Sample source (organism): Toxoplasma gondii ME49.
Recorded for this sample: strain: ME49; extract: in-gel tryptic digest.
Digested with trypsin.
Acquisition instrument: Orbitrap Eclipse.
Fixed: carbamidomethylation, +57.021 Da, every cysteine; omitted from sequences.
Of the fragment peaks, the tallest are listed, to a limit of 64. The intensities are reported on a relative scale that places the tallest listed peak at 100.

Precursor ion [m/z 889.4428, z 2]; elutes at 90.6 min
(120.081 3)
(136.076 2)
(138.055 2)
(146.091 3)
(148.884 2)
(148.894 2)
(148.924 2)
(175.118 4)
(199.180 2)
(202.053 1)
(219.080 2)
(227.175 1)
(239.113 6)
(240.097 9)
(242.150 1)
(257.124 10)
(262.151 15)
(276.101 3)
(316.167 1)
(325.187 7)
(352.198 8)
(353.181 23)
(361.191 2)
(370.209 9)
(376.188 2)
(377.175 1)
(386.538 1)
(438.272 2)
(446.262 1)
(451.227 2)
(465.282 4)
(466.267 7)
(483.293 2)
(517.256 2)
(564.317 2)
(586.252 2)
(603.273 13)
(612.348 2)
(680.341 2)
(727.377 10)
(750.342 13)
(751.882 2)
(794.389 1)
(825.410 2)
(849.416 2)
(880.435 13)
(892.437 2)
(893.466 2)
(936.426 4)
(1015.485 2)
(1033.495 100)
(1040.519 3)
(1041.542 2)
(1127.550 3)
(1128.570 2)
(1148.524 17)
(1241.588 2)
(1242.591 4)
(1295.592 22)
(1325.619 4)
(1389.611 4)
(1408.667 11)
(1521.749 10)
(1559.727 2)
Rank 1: QQLLFDPSVFPEDSR, probability 99%
Modified residues: none
Molecular formula: C80H120N20O26
Mass error: +1.6 ppm
Intensity explained: 81%
Cleavages seen: 12 of 14
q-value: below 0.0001
Residues the ladder does not order: P7-S8, P11-E12
Annotation: 1033.495 is y9+; 353.181 is b3-NH3+; 1295.592 is y11+; 1148.524 is y10+; 262.151 is y2+; 603.273 is y5+; 750.342 is y6+; 880.435 is parent-H2O++; 1408.667 is y12+; 727.377 is b6-H2O+; 257.124 is b2+; 1521.749 is y13+; 240.097 is b2-NH3+; 370.209 is b3+; 352.198 is b3-H2O+; 466.267 is b4-NH3+; 239.113 is b2-H2O+; 175.118 is y1+; 465.282 is b4-H2O+; 120.081 is imm. F; 586.252 is y5-NH3+; 199.180 is internal LL-CO; 1015.485 is y9-H2O+; 517.256 is y9++; 376.188 is internal LFD; 825.410 is y14++; 612.348 is b5-H2O+; 483.293 is b4+; 849.416 is y7+; 377.175 is y3+; 242.150 is internal QL; 227.175 is internal LL